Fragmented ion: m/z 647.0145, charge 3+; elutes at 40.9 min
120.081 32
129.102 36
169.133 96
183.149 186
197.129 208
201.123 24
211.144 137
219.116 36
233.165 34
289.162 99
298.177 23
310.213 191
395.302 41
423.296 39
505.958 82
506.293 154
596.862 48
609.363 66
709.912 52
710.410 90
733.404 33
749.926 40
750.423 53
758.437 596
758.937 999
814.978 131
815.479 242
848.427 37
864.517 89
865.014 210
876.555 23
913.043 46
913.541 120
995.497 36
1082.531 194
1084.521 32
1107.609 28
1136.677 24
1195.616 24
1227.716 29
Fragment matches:
- 876.56: y7
- 1136.68: y9
- 129.10: y1-18
- 219.12: a2
- 120.08: imm F
Call: M[Oxidation]VAELENPYILLFDKK (0.60); anything else (0.40)
Measured neutral mass: 1938.022 Da

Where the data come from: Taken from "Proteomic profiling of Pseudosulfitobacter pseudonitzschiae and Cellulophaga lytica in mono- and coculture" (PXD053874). Organisms in this study: Cellulophaga lytica and Pseudosulfitobacter pseudonitzschiae. Experimental condition: material: cells from agar colonies; medium: RMAR agar (1.2% agar). Digestion was done with trypsin. Which instrument and fragmentation? Orbitrap Exploris 480 and HCD.